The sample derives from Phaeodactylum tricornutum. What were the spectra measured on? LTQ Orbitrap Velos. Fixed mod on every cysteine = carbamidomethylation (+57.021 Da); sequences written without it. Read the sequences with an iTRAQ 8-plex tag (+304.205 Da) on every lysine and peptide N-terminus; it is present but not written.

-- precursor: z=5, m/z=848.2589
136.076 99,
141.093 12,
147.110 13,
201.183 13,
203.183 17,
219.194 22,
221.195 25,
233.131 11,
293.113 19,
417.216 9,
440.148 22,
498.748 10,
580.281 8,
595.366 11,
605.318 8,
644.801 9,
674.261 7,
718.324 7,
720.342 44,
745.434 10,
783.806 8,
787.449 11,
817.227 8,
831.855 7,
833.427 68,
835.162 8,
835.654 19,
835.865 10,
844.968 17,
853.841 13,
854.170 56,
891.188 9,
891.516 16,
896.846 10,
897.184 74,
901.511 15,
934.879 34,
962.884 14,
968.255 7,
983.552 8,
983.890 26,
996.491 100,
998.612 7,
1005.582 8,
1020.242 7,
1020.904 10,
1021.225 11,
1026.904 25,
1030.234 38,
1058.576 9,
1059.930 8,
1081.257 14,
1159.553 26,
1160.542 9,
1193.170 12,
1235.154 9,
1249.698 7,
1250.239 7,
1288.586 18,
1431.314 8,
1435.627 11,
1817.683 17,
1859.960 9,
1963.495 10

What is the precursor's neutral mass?
4236.258 Da, from (m/z − 1.00728) × 5.

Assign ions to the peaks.
595.366  y3
787.449  y10²⁺
844.968  y11²⁺
901.511  y12²⁺
745.434  y13³⁺
835.162  y16³⁺
854.170  y17³⁺
897.184  y18³⁺
934.879  y19³⁺
983.890  y20³⁺
1026.904  y21³⁺
1081.257  y22³⁺
605.318  b3
720.342  b4
833.427  b5
996.491  b6
1159.553  b7
1288.586  b8
1435.627  b9
293.113  int YE
440.148  int YEM(ox)
136.076  imm Y
1160.542  b7+i

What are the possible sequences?
EGNDLYYEM(ox)IEGGVIKIDEKTGSTAGSK
P(correct): 0.99

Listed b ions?
b3, b4, b5, b6, b7, b8 and b9.

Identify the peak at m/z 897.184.
The peak at m/z 897.184 is the ion y18³⁺, which here means the last 18 residues (EGGVIKIDEKTGSTAGSK), charge 3+.